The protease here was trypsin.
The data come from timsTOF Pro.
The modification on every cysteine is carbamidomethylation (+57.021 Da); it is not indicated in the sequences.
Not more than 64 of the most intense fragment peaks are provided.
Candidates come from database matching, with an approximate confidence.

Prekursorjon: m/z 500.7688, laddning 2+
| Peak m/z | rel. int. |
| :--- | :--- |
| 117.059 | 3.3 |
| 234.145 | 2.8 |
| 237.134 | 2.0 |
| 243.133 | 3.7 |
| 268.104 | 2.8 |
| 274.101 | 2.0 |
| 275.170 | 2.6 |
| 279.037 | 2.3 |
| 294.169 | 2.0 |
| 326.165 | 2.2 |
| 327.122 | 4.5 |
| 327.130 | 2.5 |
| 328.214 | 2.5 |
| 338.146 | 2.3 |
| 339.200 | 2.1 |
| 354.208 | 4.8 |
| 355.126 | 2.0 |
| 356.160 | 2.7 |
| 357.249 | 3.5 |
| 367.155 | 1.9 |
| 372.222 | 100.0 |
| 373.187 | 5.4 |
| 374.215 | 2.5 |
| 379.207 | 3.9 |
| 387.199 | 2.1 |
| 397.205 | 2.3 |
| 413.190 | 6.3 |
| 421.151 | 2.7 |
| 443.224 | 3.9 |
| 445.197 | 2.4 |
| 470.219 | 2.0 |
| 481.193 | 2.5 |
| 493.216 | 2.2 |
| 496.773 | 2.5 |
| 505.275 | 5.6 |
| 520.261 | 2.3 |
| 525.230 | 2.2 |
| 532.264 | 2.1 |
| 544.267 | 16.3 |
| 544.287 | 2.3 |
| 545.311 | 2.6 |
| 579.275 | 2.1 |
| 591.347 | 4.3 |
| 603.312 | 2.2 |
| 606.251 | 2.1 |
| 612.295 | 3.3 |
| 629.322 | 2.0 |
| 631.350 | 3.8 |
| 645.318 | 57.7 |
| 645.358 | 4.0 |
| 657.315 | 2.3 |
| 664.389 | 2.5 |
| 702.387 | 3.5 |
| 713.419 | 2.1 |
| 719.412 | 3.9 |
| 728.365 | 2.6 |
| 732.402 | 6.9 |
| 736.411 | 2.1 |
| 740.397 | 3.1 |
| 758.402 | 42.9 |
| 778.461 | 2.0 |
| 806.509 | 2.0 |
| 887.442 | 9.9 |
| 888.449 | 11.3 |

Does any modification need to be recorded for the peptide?
No modifications to list.

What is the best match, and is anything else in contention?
{"LEITGDPGAK": "99%"}

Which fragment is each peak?
275.170 = y3, 372.222 = y4, 544.267 = y6, 645.318 = y7, 758.402 = y8, 887.442 = y9, 243.133 = b2, 470.219 = y5-NH3, 740.397 = y8-H2O, 274.101 = int. TGD, 327.130 = int. GDPG

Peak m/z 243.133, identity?
That's b2 at m/z 243.133, in other words the first 2 residues (LE), charge 1+.